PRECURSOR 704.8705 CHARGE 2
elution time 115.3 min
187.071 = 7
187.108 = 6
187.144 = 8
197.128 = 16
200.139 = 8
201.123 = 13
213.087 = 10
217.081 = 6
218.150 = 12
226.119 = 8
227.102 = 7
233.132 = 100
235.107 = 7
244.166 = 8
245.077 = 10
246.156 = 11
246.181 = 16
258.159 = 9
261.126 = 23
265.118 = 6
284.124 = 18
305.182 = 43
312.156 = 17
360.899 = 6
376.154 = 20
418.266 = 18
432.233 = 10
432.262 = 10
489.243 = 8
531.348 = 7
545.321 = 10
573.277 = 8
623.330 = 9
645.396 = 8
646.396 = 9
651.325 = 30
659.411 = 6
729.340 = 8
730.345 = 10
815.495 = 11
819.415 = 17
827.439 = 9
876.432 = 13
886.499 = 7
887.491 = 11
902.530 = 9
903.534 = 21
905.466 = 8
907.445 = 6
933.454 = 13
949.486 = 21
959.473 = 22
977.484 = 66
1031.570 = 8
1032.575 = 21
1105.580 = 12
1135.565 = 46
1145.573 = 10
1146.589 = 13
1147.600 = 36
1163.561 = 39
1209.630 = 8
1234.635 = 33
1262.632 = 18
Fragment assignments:
246.18: y2
432.26: y3
651.33: b5
819.42: b7
876.43: b8
977.48: b9
489.24: b9 2+
1163.56: b10
1262.63: b11
1234.64: y11-H2O
959.47: b9-H2O
573.28: b10-H2O 2+
623.33: a5
949.49: a9
1135.57: a10
226.12: int(PAG)
Candidate sequences: {"RYPSFPAGTWVK": "99%"}
Modifications: none; Elemental formula: C68H97N17O16; Calculated monoisotopic mass: 1407.7299 Da; Error: -2.5 ppm; Matched intensity: 36%; Backbone bonds with an ion: 6 of 11; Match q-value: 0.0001; Protein match: DUF1318 domain-containing protein (CT1722, Q8KBR2); Residues: 99-110; Protein's organism: Chlorobaculum tepidum; Precursor neutral mass: 1407.726 Da; Residues whose order the peaks leave open: R1-F5, P6-A7
Probable co-eluting peptide: M(ox)LDESGLNLISAK [z=2] - y2 218.15, b2 261.13, y3 305.18, b3 376.15, y4 418.27, y5 531.35, y6 645.40, y8 815.50, y9 902.53, y10 1031.57

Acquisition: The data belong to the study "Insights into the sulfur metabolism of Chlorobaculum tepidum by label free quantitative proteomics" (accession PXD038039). The sample originates from Chlorobaculum tepidum TLS. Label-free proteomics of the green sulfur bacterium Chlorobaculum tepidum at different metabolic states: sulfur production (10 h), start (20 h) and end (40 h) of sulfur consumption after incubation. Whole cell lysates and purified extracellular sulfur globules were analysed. Experimental condition: material: whole cell lysate; time: 20 hours post incubation. Protease: trypsin. Fragmentation technique: HCD.